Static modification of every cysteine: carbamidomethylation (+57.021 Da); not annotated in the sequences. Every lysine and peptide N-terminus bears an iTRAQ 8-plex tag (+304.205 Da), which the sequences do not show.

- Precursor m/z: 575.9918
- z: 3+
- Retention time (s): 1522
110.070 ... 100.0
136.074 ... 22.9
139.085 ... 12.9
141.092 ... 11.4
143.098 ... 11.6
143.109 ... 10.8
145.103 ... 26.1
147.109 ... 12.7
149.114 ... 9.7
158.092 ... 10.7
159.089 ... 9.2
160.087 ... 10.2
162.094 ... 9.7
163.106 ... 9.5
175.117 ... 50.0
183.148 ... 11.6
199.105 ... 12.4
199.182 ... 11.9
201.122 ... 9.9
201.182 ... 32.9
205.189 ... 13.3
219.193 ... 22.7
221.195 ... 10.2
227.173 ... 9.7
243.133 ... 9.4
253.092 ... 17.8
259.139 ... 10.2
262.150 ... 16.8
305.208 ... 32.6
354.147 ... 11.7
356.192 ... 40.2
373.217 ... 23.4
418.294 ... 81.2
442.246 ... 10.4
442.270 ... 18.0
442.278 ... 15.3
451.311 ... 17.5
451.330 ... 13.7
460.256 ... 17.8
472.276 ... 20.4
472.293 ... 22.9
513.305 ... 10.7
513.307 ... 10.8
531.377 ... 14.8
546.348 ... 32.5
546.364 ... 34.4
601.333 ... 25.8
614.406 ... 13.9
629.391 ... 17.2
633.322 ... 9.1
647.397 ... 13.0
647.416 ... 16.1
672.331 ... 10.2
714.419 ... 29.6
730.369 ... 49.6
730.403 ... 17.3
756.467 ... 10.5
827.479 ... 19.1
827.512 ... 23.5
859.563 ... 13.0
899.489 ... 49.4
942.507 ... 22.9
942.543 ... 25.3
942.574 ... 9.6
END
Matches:
1. LQTHDIIEVPTR, almost certain, 99%
Chemical formula: C69[13C]7H128N21[15N]O23
Monoisotopic mass: 1724.9728 Da
Error: -11.1 ppm
Explained intensity: 44%
Bond coverage: 10 of 11
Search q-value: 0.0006
From protein: WASH complex subunit 5 (WASHC5, A0ABI7YX44)
Residues: 643-654
Protein's organism: Felis catus
Order not shown by the fragments: P10-T11
Assignments: 110.070 (immonium H); 158.092 (y1-NH3); 175.117 (y1); 243.133 (internal IE); 253.092 (internal HD); 259.139 (y2-NH3); 356.192 (y3-NH3); 373.217 (y3); 418.294 (b1); 472.293 (y4); 546.348 (b2); 601.333 (y5); 629.391 (b3-H2O); 647.397 (b3); 714.419 (y6); 827.512 (y7); 899.489 (b5); 942.543 (y8)

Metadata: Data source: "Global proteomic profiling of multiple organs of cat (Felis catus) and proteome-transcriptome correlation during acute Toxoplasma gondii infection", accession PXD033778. The origin of the sample is Felis catus. Recorded for this sample: time: 7 days post-infection. enzyme=trypsin. Data acquired on TripleTOF 5600.